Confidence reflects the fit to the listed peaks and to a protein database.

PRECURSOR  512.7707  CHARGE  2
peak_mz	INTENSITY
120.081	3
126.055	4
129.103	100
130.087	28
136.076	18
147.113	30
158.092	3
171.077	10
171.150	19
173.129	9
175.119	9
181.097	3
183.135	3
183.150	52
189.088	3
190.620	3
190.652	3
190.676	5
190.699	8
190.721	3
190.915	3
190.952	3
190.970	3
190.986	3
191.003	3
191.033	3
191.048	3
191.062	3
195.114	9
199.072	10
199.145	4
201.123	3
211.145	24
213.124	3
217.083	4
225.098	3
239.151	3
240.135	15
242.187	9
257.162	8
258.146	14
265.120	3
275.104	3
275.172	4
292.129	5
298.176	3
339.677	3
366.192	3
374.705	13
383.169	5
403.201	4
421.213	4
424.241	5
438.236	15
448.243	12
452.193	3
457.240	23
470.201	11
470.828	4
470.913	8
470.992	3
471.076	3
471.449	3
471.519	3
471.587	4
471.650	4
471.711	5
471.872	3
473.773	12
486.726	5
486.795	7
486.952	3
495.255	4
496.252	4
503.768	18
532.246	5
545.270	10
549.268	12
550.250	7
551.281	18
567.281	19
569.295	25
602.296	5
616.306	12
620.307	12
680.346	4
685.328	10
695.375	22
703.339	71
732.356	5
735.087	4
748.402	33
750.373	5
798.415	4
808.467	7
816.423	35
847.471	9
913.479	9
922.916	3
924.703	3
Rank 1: ESLKEYQK
Match confidence: confident
Other possibilities: none close
PTMs: none
Chemical formula: C45H73N11O16
Monoisotopic mass: 1023.5237 Da
Precursor error: +3.1 ppm
Share of listed intensity explained: 37%
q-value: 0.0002
Precursor neutral mass: 1023.527 Da
Residues whose order the peaks leave open: none
Peak assignments:
147.113 → y1
275.172 → y2
438.236 → y3
567.281 → y4
695.375 → y5
808.467 → y6
448.243 → y7^2
217.083 → b2
750.373 → b6
129.103 → y1-H2O
130.087 → y1-NH3
257.162 → y2-H2O
258.146 → y2-NH3
421.213 → y3-NH3
549.268 → y4-H2O
550.250 → y4-NH3
339.677 → y5-NH3^2
199.072 → b2-H2O
569.295 → b5-H2O
732.356 → b6-H2O
189.088 → a2
503.768 → p-H2O^2
136.076 → immonium Y

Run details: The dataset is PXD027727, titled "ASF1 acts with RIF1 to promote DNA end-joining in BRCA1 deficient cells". The sample is from Homo sapiens. Sample conditions: strain: HEK293T; material: cells; genotype: SFB tag knock-in at endogenous RIF1 N-terminus; treatment: bait: SFB-RIF1; extract: chromatin fraction, tandem affinity purification. Digestion of the proteins employed trypsin. Fragmentation was carried out by HCD, with Q Exactive HF as the instrument.